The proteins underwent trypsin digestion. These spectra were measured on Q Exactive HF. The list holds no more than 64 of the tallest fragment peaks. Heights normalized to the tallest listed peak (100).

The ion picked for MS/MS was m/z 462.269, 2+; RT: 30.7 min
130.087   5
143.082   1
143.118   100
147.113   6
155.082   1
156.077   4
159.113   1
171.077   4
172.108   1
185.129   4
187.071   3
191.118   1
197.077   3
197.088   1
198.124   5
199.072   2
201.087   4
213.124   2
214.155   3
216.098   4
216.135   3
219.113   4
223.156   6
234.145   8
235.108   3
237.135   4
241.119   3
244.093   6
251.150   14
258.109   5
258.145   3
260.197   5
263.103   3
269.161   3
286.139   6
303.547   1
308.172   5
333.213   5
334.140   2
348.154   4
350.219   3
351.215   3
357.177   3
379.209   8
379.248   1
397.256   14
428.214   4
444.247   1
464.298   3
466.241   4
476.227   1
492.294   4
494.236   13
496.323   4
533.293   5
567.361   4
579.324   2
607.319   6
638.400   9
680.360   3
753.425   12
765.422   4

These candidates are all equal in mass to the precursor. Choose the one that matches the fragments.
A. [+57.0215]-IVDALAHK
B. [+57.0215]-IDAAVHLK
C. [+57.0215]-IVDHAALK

The answer is B, [+57.0215]-IDAAVHLK.

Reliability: probable, 90%
Ion assignments: y1-17 = 130.087, internal-AA = 143.082, a1 = 143.118, y1 = 147.113, internal-DA = 187.071, internal-HL-28 = 223.156, internal-VH = 237.135, internal-HL = 251.150, internal-DAA = 258.109, a2 = 258.145, y2 = 260.197, b2 = 286.139, internal-AVH = 308.172, internal-VHL = 350.219, b3 = 357.177, internal-AAVH = 379.209, y3-18 = 379.248, y3 = 397.256, b4 = 428.214, y4 = 496.323, y5 = 567.361, y6 = 638.400, y7 = 753.425